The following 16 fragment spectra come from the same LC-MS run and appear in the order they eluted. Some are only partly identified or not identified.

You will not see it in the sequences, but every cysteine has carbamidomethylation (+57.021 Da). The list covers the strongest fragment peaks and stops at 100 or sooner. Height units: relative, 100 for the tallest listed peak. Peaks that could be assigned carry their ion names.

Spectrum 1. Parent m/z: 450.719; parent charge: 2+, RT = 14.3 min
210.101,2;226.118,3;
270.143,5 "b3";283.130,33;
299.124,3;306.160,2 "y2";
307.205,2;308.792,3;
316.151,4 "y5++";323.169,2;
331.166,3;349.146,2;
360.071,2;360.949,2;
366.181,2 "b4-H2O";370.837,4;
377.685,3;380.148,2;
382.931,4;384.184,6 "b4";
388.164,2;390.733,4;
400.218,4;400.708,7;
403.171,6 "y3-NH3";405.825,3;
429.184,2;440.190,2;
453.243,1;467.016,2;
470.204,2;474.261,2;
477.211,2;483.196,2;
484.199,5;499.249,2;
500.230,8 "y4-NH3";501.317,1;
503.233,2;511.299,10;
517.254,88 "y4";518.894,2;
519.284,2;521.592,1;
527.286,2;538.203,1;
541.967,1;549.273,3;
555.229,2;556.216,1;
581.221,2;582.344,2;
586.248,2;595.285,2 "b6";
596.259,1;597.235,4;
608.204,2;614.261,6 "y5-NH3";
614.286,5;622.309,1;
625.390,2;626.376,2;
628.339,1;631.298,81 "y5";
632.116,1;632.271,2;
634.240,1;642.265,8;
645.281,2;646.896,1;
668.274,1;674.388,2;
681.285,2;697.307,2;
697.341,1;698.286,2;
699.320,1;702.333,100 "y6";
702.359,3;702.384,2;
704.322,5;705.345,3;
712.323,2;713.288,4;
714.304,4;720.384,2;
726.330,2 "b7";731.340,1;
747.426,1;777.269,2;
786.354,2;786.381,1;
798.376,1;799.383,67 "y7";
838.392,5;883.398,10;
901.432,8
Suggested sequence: TPANPNMR [99%]
Cleavages seen: 6 of 7
From protein: L-methionine gamma-lyase (CCNA_03271, A0A0H3CCV9)

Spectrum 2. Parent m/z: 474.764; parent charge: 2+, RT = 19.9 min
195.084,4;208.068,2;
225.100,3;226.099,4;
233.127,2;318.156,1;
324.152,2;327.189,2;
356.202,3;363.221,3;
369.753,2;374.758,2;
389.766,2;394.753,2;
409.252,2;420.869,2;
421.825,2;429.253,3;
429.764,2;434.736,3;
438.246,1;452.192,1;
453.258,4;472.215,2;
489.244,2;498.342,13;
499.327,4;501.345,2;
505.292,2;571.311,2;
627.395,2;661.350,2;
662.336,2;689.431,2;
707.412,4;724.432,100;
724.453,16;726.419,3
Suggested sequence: not identified

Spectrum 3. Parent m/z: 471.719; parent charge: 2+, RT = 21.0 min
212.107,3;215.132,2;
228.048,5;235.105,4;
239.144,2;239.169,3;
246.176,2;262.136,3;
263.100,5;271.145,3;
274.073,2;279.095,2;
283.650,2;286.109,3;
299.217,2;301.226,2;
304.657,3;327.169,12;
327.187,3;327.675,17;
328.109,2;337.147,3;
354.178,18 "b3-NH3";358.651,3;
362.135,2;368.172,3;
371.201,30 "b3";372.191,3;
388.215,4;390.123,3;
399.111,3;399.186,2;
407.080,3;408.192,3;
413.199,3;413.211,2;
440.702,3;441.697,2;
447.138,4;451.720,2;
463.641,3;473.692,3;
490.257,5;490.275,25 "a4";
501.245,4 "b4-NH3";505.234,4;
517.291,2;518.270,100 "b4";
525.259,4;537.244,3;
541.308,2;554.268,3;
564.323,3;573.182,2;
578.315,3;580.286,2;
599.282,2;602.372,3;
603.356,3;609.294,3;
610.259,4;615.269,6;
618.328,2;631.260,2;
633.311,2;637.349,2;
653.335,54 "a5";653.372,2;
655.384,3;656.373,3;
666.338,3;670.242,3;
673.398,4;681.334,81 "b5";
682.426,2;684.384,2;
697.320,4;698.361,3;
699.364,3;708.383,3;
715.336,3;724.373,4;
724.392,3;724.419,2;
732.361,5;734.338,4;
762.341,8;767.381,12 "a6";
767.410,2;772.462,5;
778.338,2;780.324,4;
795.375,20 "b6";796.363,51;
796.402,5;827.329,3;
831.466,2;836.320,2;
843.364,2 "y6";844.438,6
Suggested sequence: VRDFYNE [90%]
Cleavages seen: 5 of 6
From protein: Membrane alanine aminopeptidase (CCNA_01202, A0A0H3C5Y0)

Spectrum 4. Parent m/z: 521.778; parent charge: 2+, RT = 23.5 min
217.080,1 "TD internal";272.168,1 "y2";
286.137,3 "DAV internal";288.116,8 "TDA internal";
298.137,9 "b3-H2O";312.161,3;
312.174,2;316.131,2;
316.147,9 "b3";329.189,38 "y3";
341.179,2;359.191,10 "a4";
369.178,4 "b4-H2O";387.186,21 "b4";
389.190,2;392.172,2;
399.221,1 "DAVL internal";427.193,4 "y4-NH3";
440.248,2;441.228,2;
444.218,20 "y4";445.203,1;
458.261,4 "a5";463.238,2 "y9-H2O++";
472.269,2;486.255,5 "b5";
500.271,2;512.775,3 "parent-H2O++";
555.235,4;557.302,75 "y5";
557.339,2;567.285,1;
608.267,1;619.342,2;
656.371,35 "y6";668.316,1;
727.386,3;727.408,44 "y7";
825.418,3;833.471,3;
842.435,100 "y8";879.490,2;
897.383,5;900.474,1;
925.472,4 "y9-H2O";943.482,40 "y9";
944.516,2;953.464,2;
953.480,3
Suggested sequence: VTDAVLDGPR [99%]
Cleavages seen: 8 of 9
From protein: Ornithine carbamoyltransferase (argF, Q9A653)

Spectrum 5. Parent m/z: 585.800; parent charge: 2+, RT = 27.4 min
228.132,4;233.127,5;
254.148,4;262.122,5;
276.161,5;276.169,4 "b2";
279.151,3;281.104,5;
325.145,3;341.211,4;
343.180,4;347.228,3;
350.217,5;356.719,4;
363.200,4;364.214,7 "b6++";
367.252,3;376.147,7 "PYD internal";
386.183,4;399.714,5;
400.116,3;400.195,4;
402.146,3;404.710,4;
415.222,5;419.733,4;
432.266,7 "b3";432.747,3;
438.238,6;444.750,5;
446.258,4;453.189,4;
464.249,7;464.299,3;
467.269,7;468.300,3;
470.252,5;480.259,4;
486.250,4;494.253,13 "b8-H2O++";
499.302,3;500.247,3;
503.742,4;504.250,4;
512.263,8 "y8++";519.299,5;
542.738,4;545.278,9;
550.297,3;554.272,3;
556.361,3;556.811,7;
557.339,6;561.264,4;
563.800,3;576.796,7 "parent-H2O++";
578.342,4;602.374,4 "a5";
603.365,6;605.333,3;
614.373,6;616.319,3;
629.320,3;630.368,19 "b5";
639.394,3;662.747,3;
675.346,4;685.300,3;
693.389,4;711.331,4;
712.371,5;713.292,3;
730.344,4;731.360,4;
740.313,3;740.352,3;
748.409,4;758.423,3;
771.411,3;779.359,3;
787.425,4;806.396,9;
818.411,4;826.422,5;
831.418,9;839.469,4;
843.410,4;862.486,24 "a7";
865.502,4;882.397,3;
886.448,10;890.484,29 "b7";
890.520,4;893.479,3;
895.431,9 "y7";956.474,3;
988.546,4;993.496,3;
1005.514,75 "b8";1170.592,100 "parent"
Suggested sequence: FKRPTPYDF [99%]
Cleavages seen: 7 of 8
From protein: Membrane alanine aminopeptidase (CCNA_01202, A0A0H3C5Y0)

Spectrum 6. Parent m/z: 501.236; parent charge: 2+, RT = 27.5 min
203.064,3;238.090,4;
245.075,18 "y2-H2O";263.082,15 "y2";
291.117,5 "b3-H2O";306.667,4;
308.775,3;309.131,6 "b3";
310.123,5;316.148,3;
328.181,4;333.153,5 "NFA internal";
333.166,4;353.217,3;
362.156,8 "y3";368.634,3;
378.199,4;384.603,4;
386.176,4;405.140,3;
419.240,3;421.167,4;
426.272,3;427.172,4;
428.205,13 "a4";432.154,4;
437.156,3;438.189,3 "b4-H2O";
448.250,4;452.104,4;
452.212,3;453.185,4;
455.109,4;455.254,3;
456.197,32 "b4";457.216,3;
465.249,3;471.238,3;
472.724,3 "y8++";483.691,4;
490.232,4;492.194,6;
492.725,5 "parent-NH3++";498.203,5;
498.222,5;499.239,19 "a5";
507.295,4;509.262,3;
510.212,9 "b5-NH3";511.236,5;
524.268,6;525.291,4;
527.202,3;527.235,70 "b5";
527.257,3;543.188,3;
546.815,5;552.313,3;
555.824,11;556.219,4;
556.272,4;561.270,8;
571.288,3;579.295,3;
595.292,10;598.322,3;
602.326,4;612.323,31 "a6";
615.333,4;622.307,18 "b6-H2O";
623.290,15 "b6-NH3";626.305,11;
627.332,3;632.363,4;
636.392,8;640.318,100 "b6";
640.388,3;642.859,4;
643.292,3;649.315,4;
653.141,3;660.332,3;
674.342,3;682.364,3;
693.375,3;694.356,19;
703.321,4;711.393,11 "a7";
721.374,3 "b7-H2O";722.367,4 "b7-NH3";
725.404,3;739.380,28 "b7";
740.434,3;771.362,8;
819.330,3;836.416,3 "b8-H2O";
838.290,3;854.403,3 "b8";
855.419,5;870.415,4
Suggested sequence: GHNFAIVDE [99%]
Cleavages seen: 7 of 8
From protein: Protein translocase subunit SecA (secA, B8H392)

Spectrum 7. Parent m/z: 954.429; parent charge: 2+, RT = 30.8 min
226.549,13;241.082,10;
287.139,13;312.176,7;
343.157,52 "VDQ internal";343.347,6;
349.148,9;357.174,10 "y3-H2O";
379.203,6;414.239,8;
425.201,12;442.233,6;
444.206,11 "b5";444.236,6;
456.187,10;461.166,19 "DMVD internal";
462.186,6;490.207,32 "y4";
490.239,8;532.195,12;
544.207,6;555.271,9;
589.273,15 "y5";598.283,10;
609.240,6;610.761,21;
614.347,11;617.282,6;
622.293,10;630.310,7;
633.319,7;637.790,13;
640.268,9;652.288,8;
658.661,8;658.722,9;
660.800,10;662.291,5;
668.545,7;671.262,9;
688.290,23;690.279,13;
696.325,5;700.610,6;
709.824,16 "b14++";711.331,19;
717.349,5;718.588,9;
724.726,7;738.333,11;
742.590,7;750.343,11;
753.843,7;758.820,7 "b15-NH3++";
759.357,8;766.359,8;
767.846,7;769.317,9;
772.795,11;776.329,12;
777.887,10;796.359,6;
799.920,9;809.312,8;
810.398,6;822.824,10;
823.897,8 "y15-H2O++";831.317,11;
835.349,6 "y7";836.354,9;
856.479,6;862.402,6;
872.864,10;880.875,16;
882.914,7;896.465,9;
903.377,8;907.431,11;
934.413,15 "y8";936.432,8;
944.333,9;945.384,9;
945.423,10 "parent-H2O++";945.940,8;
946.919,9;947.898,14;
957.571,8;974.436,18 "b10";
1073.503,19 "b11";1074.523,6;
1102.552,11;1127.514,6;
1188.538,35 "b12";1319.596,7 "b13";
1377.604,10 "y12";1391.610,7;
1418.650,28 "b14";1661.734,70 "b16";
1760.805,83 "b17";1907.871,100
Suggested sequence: ADGTVSKEDAVDMVDQVE [98%]
Cleavages seen: 9 of 17
From protein: TonB-dependent receptor SucA (CCNA_01194, A0A0H3C7C3)

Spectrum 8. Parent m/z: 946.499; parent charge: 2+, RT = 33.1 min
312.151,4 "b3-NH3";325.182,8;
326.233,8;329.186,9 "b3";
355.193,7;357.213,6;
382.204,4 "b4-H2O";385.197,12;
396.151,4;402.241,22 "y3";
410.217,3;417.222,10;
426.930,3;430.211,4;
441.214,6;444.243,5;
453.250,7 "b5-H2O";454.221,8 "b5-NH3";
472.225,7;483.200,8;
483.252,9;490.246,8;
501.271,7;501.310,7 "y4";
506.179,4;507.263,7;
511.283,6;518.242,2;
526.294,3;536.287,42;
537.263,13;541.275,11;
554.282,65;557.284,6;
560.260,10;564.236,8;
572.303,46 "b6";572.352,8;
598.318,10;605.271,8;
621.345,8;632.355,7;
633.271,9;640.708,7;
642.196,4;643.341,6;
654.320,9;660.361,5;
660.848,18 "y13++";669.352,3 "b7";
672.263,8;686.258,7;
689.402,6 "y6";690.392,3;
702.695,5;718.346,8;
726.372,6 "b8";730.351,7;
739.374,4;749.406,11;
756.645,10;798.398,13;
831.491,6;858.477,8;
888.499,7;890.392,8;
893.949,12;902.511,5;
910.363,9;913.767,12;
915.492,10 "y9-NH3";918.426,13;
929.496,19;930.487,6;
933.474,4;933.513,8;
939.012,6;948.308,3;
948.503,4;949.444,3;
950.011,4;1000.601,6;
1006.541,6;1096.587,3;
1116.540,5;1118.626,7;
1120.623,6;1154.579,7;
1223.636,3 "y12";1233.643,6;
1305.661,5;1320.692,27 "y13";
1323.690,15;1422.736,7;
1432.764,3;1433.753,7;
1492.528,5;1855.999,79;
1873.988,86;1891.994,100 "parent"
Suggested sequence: QSLAATPGAYTAASTVNLR [35%]

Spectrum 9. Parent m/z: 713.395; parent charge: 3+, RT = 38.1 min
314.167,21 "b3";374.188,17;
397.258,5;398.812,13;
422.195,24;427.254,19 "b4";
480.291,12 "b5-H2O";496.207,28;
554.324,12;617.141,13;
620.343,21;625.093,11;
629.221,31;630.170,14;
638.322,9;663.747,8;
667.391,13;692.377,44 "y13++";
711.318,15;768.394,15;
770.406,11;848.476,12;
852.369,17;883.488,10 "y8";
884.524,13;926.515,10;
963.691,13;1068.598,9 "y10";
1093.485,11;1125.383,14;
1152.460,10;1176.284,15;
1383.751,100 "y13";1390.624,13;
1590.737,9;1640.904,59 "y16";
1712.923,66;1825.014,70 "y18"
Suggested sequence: EAILATGVPFAGKPGHGQFLK [90%]
Cleavages seen: 6 of 20
From protein: Inositol-1-monophosphatase (suhB, Q9A3D5)

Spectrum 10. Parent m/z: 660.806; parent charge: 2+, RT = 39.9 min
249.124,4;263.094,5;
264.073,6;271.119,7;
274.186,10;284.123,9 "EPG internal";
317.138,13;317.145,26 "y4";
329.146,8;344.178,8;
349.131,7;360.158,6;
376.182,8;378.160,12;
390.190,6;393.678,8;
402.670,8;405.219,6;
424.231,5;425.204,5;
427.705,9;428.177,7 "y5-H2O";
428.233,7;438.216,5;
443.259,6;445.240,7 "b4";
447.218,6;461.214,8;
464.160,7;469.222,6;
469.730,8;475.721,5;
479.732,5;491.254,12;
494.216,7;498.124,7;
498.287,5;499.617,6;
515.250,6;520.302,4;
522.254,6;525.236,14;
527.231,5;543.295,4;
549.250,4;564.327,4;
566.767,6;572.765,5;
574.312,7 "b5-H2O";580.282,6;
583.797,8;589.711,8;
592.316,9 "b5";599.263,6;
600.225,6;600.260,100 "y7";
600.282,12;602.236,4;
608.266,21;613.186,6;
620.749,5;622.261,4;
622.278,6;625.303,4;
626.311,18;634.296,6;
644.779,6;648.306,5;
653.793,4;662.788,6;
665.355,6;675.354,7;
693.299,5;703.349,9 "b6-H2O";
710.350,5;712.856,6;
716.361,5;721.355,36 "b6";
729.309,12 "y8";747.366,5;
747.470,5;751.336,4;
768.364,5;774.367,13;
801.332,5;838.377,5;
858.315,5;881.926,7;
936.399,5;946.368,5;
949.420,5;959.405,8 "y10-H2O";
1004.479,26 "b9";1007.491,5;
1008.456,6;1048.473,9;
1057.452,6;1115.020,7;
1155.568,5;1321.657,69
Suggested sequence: VMITFEPGEPGSG [65%]

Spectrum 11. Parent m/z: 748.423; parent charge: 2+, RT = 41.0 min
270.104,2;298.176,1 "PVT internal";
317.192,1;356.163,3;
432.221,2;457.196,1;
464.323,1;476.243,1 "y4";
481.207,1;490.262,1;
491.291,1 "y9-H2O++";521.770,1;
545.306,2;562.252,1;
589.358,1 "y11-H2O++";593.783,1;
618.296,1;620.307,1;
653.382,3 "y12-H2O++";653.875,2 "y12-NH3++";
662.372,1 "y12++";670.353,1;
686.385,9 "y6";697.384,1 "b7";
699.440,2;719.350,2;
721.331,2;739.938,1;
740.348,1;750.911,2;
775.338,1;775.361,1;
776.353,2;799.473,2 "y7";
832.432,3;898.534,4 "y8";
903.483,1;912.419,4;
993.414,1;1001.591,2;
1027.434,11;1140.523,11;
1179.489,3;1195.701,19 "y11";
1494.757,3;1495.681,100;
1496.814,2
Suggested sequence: ATQPVTVLPISVDR [80%]

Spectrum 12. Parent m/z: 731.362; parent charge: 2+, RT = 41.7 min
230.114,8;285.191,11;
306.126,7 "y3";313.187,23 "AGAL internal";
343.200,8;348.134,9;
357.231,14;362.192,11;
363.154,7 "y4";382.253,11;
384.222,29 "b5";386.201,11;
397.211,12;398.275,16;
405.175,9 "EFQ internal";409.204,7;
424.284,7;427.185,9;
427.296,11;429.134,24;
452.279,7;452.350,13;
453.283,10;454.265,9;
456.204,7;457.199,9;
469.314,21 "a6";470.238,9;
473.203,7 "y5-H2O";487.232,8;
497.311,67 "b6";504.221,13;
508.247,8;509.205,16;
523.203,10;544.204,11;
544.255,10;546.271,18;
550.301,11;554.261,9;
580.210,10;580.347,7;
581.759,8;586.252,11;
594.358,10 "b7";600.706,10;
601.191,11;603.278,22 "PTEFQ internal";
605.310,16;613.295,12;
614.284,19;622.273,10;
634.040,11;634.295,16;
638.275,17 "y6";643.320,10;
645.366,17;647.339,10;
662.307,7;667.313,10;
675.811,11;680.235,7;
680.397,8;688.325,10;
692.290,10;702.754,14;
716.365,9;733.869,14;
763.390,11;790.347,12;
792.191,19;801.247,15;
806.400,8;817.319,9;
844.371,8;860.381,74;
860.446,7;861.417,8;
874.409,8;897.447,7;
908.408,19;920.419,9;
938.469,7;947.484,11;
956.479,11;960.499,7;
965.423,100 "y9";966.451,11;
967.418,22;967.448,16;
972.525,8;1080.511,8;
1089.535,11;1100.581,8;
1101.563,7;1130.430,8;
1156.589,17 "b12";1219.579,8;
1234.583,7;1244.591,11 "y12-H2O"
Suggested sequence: AAGALLPTEFQGAES [75%]

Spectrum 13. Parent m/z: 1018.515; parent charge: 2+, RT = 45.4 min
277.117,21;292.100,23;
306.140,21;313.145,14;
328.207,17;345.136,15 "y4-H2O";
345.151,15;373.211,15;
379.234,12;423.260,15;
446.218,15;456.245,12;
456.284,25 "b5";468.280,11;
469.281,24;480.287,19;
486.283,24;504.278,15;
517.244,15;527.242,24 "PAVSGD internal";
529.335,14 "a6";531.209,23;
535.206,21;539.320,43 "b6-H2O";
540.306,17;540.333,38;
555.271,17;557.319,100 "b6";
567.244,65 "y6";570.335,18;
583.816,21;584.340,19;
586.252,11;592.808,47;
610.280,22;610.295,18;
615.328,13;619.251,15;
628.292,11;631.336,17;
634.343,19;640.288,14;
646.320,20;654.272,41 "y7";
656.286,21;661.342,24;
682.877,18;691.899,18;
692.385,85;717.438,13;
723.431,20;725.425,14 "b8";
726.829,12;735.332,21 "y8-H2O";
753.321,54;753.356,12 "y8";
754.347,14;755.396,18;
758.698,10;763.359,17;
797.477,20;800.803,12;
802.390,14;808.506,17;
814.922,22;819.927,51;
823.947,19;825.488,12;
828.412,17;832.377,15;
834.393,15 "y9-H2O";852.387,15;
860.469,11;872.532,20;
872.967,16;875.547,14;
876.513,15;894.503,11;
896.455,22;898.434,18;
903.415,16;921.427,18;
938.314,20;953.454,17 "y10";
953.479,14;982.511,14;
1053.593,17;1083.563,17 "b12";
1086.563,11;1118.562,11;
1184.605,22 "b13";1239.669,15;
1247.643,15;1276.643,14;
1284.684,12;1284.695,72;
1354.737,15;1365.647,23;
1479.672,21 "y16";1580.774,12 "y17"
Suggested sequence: ILAASTPAVSGDTVVSGFASGE [80%]

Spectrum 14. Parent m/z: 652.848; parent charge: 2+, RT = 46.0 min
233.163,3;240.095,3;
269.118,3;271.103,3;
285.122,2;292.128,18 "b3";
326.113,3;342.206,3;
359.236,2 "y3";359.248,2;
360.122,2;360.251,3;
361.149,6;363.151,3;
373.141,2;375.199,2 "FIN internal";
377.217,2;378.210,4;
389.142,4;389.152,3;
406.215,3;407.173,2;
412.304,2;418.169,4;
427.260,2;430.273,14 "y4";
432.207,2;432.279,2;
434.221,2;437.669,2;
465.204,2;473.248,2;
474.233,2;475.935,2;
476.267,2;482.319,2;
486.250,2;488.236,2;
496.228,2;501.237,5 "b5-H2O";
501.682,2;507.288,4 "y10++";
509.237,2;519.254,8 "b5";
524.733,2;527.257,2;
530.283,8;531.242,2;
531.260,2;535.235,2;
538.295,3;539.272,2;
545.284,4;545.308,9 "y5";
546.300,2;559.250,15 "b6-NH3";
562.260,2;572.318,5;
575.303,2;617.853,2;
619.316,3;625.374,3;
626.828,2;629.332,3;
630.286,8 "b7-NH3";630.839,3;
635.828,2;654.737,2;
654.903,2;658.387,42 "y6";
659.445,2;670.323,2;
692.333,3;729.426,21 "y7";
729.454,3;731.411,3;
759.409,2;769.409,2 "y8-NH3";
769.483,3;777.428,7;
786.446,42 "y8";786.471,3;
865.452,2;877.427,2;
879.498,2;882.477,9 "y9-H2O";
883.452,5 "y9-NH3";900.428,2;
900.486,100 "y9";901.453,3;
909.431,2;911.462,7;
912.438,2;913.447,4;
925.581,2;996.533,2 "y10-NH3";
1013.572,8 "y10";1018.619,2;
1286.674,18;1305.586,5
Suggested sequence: SGFINGALDAIAR [99%]
Cleavages seen: 8 of 12
From protein: Transcription antitermination protein NusB (nusB, B8H535)

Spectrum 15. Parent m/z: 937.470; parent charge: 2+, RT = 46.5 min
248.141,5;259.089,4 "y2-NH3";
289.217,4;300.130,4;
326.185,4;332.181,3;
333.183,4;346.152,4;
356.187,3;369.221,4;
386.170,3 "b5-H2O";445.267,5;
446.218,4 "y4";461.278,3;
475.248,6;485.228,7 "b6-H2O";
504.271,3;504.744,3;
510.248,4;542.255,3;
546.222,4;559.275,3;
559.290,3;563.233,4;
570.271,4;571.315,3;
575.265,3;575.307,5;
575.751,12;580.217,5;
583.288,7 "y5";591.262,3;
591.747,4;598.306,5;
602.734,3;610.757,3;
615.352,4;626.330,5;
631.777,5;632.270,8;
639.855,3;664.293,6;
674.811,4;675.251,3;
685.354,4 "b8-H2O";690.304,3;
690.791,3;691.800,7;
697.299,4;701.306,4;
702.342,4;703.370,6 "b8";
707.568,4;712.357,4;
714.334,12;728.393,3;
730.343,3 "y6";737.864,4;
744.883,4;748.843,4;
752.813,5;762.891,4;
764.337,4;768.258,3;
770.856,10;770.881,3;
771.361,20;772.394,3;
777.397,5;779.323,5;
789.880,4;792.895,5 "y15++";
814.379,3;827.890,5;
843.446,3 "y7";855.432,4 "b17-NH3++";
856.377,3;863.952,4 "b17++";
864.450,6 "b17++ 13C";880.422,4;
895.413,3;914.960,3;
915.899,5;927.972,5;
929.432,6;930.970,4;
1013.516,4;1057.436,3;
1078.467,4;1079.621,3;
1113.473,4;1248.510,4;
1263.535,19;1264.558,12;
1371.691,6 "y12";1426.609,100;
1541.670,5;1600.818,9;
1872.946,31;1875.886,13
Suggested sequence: TTSGGVTVNDVIFHVAQE [80%]

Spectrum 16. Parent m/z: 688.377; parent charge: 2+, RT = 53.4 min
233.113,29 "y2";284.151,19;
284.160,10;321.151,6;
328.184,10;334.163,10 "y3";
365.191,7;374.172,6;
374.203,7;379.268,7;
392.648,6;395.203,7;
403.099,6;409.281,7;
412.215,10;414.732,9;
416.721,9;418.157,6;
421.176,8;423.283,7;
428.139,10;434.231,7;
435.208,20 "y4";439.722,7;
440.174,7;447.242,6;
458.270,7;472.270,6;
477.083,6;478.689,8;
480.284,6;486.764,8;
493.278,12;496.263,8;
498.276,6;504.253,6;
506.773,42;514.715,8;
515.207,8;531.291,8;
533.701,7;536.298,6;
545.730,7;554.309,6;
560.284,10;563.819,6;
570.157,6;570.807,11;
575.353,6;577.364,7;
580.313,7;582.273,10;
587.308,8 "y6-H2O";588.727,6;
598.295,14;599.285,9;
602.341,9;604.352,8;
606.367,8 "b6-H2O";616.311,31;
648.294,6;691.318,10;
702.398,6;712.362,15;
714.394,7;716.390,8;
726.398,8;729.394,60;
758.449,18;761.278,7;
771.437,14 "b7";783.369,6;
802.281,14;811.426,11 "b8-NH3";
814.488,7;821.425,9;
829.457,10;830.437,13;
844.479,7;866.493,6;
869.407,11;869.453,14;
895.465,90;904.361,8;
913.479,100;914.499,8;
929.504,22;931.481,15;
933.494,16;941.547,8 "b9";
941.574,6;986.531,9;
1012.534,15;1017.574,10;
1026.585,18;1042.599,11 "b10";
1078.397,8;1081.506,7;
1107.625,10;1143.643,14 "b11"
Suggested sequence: IVPLSNFGITTVD [65%]

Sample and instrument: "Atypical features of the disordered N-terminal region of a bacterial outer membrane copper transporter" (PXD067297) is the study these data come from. The biological source of the sample is Caulobacter vibrioides NA1000. Sample conditions: strain: NA1000; medium: PYE. Protease used: trypsin. MS/MS acquired on timsTOF Pro.